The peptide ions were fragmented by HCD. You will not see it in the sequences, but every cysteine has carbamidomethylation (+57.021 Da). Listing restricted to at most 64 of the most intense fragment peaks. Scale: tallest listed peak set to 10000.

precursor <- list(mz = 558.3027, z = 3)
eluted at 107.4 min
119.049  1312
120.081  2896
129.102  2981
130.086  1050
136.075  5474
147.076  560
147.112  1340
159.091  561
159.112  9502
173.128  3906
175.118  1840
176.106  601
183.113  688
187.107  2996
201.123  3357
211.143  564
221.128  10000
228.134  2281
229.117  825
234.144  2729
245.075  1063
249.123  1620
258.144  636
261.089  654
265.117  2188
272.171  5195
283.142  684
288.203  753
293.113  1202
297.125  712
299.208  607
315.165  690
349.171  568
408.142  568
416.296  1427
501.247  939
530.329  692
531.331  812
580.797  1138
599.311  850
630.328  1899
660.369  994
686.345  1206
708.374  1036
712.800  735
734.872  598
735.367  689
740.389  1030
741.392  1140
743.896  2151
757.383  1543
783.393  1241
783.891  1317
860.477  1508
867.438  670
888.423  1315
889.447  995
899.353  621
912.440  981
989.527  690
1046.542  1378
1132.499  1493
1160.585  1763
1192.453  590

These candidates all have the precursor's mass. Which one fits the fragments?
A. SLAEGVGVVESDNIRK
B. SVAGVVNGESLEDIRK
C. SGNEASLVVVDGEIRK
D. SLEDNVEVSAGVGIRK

(B)
Per candidate, the matched b and y ions number 3 for A, 15 for B, 2 for C and 3 for D.

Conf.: 0.90
Marked peaks: [(129.102, "y_1-H2O"), (130.086, "y_1-NH3"), (147.112, "y_1"), (159.112, "a_2"), (187.107, "b_2"), (228.134, "internal VAG"), (258.144, "b_3"), (315.165, "b_4"), (416.296, "y_3"), (531.331, "y_4"), (580.797, "y_10++"), (630.328, "y_11++"), (660.369, "y_5"), (708.374, "y_13++"), (743.896, "y_14++"), (860.477, "y_7"), (989.527, "y_8"), (1046.542, "y_9"), (1160.585, "y_10")]